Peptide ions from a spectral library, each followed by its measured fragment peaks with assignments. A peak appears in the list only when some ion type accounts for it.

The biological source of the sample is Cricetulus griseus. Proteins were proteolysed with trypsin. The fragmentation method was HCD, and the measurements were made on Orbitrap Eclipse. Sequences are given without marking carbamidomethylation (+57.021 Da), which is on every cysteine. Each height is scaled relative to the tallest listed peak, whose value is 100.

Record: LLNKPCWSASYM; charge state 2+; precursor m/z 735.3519
<136.076, 100> <Imm-Y>
<150.058, 26> <y1>
<159.092, 15> <Imm-W>
<199.181, 47> <a2>
<227.176, 27> <b2>
<313.122, 59> <y2>
<341.219, 11> <b3>
<400.154, 6> <y3>
<444.171, 13> <internal-PCW>
<469.313, 5> <b4>
<531.203, 6> <internal-PCWS>
<570.287, 9> <b10-18^2+>
<579.295, 6> <b10^2+>
<602.239, 9> <internal-PCWSA>
<689.271, 6> <internal-PCWSAS>
<912.473, 14> <b7>
<999.512, 11> <b8>
<1001.385, 15> <y8>
<1070.543, 21> <b9>
<1129.481, 5> <y9>
<1139.564, 35> <b10-18>
<1157.575, 40> <b10>
<1243.522, 22> <y10>
<1320.641, 6> <b11>
Chance of being right: 0.99